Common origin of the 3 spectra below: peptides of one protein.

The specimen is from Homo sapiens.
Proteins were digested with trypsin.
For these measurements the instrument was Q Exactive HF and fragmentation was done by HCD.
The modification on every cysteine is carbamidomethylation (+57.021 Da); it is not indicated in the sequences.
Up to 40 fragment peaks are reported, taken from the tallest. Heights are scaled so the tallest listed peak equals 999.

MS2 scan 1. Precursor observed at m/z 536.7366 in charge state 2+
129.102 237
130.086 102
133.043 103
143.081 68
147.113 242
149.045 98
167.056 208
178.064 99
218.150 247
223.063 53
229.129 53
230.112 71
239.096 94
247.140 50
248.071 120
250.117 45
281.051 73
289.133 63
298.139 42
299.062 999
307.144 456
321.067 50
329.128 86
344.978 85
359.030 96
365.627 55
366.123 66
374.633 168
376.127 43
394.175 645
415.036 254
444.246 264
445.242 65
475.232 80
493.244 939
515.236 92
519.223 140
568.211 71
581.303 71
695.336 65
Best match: CCK(carb)HPEAK, 85% or something unlisted, 15%
Assigned peaks:
129.102 237 y1-H2O
130.086 102 y1-NH3
133.043 103 a1
143.081 68 ?
147.113 242 y1
149.045 98 ?
167.056 208 ?
178.064 99 ?
218.150 247 y2
223.063 53 ?
229.129 53 ?
230.112 71 ?
239.096 94 ?
247.140 50 ?
248.071 120 ?
250.117 45 ?
281.051 73 ?
289.133 63 ?
298.139 42 ?
299.062 999 ?
307.144 456 ?
321.067 50 b2
329.128 86 ?
344.978 85 ?
359.030 96 ?
365.627 55 ?
366.123 66 ?
374.633 168 ?
376.127 43 ?
394.175 645 ?
415.036 254 ?
444.246 264 y4
445.242 65 ?
475.232 80 ?
493.244 939 ?
515.236 92 ?
519.223 140 ?
568.211 71 ?
581.303 71 y5
695.336 65 ?

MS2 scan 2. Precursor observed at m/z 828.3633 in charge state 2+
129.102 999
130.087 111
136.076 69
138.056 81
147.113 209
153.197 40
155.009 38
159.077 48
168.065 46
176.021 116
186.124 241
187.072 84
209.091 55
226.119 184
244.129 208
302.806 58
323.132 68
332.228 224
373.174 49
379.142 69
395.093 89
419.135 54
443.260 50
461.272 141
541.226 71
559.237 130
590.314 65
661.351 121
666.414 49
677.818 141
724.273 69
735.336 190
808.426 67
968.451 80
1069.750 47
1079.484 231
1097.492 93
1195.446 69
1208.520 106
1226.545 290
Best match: ADDKET(fo)CFAEEGKK, 90%
Assigned peaks:
129.102 999 y1-H2O
130.087 111 y1-NH3
136.076 69 ?
138.056 81 ?
147.113 209 y1
153.197 40 ?
155.009 38 ?
159.077 48 a2
168.065 46 ?
176.021 116 ?
186.124 241 internal GK
187.072 84 b2
209.091 55 ?
226.119 184 ?
244.129 208 internal DK
302.806 58 ?
323.132 68 ?
332.228 224 y3
373.174 49 internal DKE
379.142 69 internal CFA
395.093 89 ?
419.135 54 ?
443.260 50 y4-H2O
461.272 141 y4
541.226 71 b5-H2O
559.237 130 b5
590.314 65 y5
661.351 121 y6
666.414 49 ?
677.818 141 y11(2+)
724.273 69 ?
735.336 190 y12(2+)
808.426 67 y7
968.451 80 y8
1069.750 47 ?
1079.484 231 y9-H2O
1097.492 93 y9
1195.446 69 b10
1208.520 106 y10-H2O
1226.545 290 y10

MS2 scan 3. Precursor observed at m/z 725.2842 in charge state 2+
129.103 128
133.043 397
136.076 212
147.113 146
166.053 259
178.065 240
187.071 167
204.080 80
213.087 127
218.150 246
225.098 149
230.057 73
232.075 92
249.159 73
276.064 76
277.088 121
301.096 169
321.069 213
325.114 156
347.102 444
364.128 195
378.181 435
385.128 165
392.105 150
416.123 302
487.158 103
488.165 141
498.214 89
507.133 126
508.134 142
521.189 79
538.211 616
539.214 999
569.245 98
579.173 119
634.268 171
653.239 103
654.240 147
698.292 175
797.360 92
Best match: SHCIAEVENDEM(ox), 99%
Assigned peaks:
129.103 128 ?
133.043 397 immonium C(cam)
136.076 212 ?
147.113 146 ?
166.053 259 y1
178.065 240 ?
187.071 167 ?
204.080 80 ?
213.087 127 ?
218.150 246 ?
225.098 149 b2
230.057 73 ?
232.075 92 ?
249.159 73 ?
276.064 76 ?
277.088 121 y2-H2O
301.096 169 ?
321.069 213 ?
325.114 156 ?
347.102 444 ?
364.128 195 ?
378.181 435 ?
385.128 165 b3
392.105 150 ?
416.123 302 ?
487.158 103 ?
488.165 141 ?
498.214 89 b4
507.133 126 ?
508.134 142 ?
521.189 79 ?
538.211 616 ?
539.214 999 ?
569.245 98 b5
579.173 119 ?
634.268 171 ?
653.239 103 ?
654.240 147 ?
698.292 175 b6
797.360 92 b7

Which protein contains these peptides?
Albumin (ALB, P02768).

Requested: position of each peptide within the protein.
SHCIAEVENDEM (311-322), CCKHPEAK (461-468), ADDKETCFAEEGKK (585-598).

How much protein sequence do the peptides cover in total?
Residue count: 34 covered of 609 total (6%).